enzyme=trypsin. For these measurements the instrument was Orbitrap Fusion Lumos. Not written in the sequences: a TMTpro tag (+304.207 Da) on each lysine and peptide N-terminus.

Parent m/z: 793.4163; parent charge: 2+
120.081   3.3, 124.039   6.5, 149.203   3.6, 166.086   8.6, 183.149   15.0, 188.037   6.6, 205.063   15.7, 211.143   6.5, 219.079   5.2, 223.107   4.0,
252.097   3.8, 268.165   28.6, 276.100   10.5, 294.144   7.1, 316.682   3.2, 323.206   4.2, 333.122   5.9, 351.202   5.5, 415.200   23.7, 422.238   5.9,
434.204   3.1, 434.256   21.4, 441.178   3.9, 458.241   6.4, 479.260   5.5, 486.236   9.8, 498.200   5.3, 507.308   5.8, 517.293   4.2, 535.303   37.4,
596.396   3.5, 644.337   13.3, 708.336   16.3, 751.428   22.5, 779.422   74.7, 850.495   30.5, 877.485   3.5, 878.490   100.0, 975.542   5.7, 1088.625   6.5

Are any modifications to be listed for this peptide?
Yes, this peptide has oxidation on M9.

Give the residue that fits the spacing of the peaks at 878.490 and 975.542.
That is a gap of 97.052, so it matches proline (P) (residue mass 97.053).

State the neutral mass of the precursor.
1584.818 Da, from (m/z − 1.00728) × 2.

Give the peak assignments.
y1 +F = 166.09, y2 +G = 223.11, y3 +A = 294.14, y4 +M[Oxidation] = 441.18, y5 +G = 498.20, y7 +PI = 708.34, b1 +E = 434.26, b2 +T = 535.30, b4 +PF = 779.42, b5 +V = 878.49, b6 +P = 975.54, b7 +I = 1088.63, y5-CH4SO = 434.20, y7-CH4SO = 644.34, b2-H2O = 517.29, a2 = 507.31, a4 = 751.43, a5 = 850.50, internal-PI-CO = 183.15, internal-GM[Oxidation] = 205.06, internal-PI = 211.14, internal-M[Oxidation]A = 219.08, internal-PIG = 268.17, internal-GM[Oxidation]A = 276.10, internal-GM[Oxidation]AG = 333.12, internal-PIGM[Oxidation] = 415.20, internal-PIGM[Oxidation]A = 486.24, imm(F) = 120.08

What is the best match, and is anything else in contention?
ETPFVPIGM[Oxidation]AGF [0.99]